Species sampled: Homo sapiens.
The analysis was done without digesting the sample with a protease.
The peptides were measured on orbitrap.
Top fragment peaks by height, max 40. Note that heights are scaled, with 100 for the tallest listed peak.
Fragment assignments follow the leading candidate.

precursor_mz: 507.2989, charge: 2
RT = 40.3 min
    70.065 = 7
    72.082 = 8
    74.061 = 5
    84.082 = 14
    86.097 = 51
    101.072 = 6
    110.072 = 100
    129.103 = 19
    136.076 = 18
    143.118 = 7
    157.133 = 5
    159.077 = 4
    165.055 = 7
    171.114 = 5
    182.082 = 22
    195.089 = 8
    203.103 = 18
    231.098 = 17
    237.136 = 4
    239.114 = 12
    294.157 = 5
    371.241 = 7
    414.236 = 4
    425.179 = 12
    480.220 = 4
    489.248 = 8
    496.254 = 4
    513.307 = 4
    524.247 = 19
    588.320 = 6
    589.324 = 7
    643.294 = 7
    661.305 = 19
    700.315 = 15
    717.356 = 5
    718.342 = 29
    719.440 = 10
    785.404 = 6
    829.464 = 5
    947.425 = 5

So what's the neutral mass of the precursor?
Result 1012.583 Da; calc: (m/z − 1.00728) × 2.

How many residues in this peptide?
The peptide has 8 residues.

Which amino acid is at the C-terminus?
Residue: tyrosine (Y).

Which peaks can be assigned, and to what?
immonium L/I at 86.10, immonium Q at 101.07, immonium H at 110.07, immonium Y at 136.08, a2 at 157.13, y1 at 182.08, y4 at 588.32, b6 at 719.44, y6 at 829.46

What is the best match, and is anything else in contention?
LAQIRHIY
Estimated probability: 95%

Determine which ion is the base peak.
m/z 110.072 represents immonium H, namely the immonium ion of histidine.